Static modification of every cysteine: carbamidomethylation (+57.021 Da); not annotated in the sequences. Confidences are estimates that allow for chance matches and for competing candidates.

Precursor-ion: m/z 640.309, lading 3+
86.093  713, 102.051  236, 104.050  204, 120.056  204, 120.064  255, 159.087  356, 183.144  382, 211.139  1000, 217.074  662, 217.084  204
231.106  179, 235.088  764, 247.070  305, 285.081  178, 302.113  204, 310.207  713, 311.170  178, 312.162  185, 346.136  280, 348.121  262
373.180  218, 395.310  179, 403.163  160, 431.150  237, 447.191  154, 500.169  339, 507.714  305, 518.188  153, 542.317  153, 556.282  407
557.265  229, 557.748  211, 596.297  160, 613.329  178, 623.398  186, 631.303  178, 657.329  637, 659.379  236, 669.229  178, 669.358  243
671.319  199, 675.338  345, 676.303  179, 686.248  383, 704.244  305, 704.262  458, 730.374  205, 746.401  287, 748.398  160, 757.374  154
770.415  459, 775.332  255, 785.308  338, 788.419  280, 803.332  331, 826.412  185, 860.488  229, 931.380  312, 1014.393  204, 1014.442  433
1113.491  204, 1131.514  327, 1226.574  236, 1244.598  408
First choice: WDESWVQTVLPLVMDT, probability 0.98
Modified residues: none
Formula: C88H131N19O27S
Calculated mass: 1917.9183 Da
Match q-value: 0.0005
Protein: Chitobiosyldiphosphodolichol beta-mannosyltransferase (ALG1, Q9BT22)
Protein positions: 449-464
Protein's organism: Homo sapiens
Order not shown by the fragments: W1-D2, T8-V9, P11-M14
Peak annotations:
- 120.064: y1
- 235.088: y2
- 675.338: y6
- 788.419: y7
- 302.113: b2
- 431.150: b3
- 518.188: b4
- 704.262: b5
- 803.332: b6
- 931.380: b7
- 1131.514: b9
- 1244.598: b10
- 217.084: y2-H2O
- 348.121: y3-H2O
- 447.191: y4-H2O
- 657.329: y6-H2O
- 770.415: y7-H2O
- 500.169: b4-H2O
- 686.248: b5-H2O
- 785.308: b6-H2O
- 1014.442: b8-H2O
- 1113.491: b9-H2O
- 1226.574: b10-H2O
- 159.087: a1
- 403.163: a3
- 775.332: a6
- 247.070: internal-MD
- 310.207: internal-VLP
- 346.136: internal-VMD
- 373.180: internal-SWV
- 556.282: internal-PLVMD
- 104.050: imm. M

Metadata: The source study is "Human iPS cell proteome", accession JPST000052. Source species: Homo sapiens. Proteome profiling of a human induced pluripotent stem cell line by one-shot nano LC-MS/MS using meter-scale monolithic silica capillary columns. The study assesses the depth and speed of single-run proteome analysis rather than comparing biological conditions. Sample details: strain: 201B7 (induced pluripotent stem cell line); material: cells. Digestion of the proteins employed trypsin. Instrument | TripleTOF 5600.